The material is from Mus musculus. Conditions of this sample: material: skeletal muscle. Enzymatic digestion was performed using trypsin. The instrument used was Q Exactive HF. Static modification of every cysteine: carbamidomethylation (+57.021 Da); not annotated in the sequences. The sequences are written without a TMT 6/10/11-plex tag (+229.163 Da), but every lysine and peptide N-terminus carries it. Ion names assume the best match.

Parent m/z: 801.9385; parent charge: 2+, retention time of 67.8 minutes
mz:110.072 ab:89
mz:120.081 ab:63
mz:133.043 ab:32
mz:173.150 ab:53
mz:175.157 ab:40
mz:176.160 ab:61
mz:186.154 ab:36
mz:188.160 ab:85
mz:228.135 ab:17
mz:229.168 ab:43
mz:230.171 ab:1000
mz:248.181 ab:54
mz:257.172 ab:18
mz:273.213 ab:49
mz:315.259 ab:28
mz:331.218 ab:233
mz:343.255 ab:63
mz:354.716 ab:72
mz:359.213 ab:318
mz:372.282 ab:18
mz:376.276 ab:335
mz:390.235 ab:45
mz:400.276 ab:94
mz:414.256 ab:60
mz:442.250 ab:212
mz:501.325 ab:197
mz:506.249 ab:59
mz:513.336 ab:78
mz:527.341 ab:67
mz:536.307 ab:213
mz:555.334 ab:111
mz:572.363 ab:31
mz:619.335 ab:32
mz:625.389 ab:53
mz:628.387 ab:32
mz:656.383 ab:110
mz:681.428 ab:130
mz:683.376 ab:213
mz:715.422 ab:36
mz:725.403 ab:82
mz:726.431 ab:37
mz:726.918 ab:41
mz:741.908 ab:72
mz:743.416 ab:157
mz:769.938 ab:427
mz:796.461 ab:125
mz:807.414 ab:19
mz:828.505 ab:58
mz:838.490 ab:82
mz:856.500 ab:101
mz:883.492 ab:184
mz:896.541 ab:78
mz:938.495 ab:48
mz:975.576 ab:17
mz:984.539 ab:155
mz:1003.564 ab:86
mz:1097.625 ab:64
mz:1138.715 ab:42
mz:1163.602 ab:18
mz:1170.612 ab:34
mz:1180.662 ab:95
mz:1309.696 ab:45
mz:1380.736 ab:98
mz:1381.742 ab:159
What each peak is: y1 +K = 376.276; y2 +C = 536.307; y3 +F = 683.376; y4 +L = 796.461; y5 +S = 883.492; y5++ = 442.250; y6 +T = 984.539; y7 +I = 1097.625; b1 +E = 359.213; b2 +M[Oxidation] = 506.249; b3 +I = 619.335; b5 +TS = 807.414; y8-CH4SO = 1180.662; b3-CH4SO = 555.334; b4-CH4SO = 656.383; b5-CH4SO = 743.416; b6-CH4SO = 856.500; b7-CH4SO = 1003.564; b8-CH4SO = 1163.602; a1 = 331.218; precursor-CH4SO++ = 769.938; F immonium = 120.081; C(cam) immonium = 133.043; intact tag = 230.171
Assignment: EM[Oxidation]ITSLFCK, firm
Precursor mass error: +3.8 ppm | Matched intensity: 64% | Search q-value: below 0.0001 | Protein match: Ryanodine receptor 1 (Ryr1, E9PZQ0) | Observed mass: 1601.862 Da | Residues the ladder does not order: none